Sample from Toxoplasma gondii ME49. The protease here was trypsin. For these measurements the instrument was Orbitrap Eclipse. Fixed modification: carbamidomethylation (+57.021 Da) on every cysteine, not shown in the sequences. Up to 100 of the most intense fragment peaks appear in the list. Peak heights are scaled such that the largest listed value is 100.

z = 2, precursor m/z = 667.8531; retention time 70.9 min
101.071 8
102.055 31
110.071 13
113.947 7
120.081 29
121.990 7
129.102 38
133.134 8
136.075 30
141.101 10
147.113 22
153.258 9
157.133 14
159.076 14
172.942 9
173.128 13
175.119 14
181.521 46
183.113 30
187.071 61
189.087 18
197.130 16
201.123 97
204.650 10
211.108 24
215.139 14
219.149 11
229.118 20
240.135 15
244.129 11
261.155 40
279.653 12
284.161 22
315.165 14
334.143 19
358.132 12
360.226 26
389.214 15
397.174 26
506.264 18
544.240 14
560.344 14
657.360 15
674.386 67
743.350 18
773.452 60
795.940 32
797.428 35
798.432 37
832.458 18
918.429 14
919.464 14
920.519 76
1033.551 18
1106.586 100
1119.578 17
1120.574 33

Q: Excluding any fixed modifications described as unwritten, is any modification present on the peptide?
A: No modification to report.

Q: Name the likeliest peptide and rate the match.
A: EVGEFVNSLVNK [99%]

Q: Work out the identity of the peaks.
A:
102.06	a1+
120.08	imm. F
129.10	y1-H2O+
147.11	y1+
159.08	internal-GE-CO
187.07	internal-GE
201.12	a2+
211.11	b2-H2O+
229.12	b2+
244.13	y2-NH3+
261.16	y2+
315.17	internal-NSL
360.23	y3+
397.17	b4-H2O+
544.24	b5-H2O+
560.34	y5+
657.36	y6-NH3+
674.39	y6+
773.45	y7+
920.52	y8+
1106.59	y10+

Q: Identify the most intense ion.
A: The peak at m/z 1106.586 is assigned to y10+, which represents the last 10 residues (GEFVNSLVNK), charge 1+.

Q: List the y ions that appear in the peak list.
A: y1, y2, y3, y5, y6, y7, y8 and y10.

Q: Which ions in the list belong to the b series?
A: b2.

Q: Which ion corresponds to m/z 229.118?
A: What appears at m/z 229.118 is b2+, namely the first 2 residues (EV), charge 1+.